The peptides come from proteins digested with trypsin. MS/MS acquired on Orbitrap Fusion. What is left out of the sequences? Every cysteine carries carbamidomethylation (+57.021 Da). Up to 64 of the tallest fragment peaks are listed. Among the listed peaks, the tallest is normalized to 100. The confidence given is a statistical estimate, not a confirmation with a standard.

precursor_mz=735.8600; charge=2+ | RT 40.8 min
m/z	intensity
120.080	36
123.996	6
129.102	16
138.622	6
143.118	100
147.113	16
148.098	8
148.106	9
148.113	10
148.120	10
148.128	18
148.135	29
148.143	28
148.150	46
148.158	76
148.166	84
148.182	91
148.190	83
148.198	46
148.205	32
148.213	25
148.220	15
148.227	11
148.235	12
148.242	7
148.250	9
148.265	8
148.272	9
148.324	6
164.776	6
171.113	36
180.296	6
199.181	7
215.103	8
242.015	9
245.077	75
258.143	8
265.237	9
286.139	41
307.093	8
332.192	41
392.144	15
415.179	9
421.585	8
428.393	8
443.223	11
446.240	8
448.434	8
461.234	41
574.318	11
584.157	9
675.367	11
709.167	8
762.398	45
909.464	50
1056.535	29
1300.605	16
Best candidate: AVDEFFSTLEGQK
Estimated probability: 99%
PTMs: none; Chemical formula: C66H99N15O23; Calculated monoisotopic mass: 1469.7038 Da; Bonds covered: 10 of 12; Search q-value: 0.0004; Measured neutral mass: 1469.705 Da
Matched peaks:
120.080	36	Imm-F
123.996	6	n/a
129.102	16	y1-H2O
138.622	6	n/a
143.118	100	a2
147.113	16	y1
148.098	8	n/a
148.106	9	n/a
148.113	10	n/a
148.120	10	n/a
148.128	18	n/a
148.135	29	n/a
148.143	28	n/a
148.150	46	n/a
148.158	76	n/a
148.166	84	n/a
148.182	91	n/a
148.190	83	n/a
148.198	46	n/a
148.205	32	n/a
148.213	25	n/a
148.220	15	n/a
148.227	11	n/a
148.235	12	n/a
148.242	7	n/a
148.250	9	n/a
148.265	8	n/a
148.272	9	n/a
148.324	6	n/a
164.776	6	n/a
171.113	36	b2
180.296	6	n/a
199.181	7	n/a
215.103	8	n/a
242.015	9	n/a
245.077	75	n/a
258.143	8	a3
265.237	9	n/a
286.139	41	b3
307.093	8	n/a
332.192	41	y3
392.144	15	int(DEF)
415.179	9	b4
421.585	8	n/a
428.393	8	n/a
443.223	11	y4-H2O
446.240	8	n/a
448.434	8	n/a
461.234	41	y4
574.318	11	y5
584.157	9	n/a
675.367	11	y6
709.167	8	n/a
762.398	45	y7
909.464	50	y8
1056.535	29	y9
1300.605	16	y11